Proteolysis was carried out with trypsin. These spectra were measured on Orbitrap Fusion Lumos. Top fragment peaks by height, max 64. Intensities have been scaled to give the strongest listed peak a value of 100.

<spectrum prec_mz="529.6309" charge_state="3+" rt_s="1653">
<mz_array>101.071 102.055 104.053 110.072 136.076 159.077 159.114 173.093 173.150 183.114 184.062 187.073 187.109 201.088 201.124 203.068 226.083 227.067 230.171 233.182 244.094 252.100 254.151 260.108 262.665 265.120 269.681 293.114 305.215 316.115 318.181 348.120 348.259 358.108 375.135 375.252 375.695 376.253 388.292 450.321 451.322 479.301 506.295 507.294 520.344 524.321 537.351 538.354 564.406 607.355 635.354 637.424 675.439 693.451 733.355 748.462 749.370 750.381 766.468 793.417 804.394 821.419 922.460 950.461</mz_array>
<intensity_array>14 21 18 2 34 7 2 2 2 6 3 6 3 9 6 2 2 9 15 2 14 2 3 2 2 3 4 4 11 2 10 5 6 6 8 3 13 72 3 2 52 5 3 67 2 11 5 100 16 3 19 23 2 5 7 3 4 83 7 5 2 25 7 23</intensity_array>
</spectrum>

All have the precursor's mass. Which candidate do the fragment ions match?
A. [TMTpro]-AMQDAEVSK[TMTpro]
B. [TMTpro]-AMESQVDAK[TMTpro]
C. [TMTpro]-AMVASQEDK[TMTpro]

Answer: A ([TMTpro]-AMQDAEVSK[TMTpro]). Compare the matched b and y ions: 11 for A, 3 for B and 3 for C.

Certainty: confident, 99%
Fragment matches: 101.07 imm(Q), 102.06 imm(E), 104.05 imm(M), 159.08 internal DA-28, 159.11 internal VS-28, 173.09 internal AE-28, 187.07 internal DA, 187.11 internal VS, 201.09 internal AE, 244.09 internal QD, 260.11 internal MQ, 269.68 y_2^2, 305.22 whole tag, 316.12 internal DAE, 318.18 y_6^3, 348.26 a_1, 375.14 internal MQD, 376.25 b_1, 451.32 y_1, 479.30 a_2, 507.29 b_2, 520.34 y_2-18, 538.35 y_2, 607.36 a_3, 635.35 b_3, 637.42 y_3, 733.36 b_4-17, 748.46 y_4-18, 750.38 b_4, 766.47 y_4, 804.39 b_5-17, 821.42 b_5, 950.46 b_6